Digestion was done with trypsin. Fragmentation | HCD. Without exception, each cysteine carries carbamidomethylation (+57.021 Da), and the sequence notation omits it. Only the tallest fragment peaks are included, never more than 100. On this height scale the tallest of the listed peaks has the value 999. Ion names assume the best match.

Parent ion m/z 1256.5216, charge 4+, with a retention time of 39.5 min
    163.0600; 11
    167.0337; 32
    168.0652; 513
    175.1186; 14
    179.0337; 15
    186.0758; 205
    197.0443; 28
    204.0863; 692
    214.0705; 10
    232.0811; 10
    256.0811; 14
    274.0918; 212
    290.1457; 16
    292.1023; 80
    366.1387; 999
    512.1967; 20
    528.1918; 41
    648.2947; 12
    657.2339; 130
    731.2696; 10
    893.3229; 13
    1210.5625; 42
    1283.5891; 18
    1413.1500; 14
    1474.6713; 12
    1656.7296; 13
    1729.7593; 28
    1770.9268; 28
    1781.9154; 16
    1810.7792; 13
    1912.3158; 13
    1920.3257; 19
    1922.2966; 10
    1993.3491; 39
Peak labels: -
Candidate: none found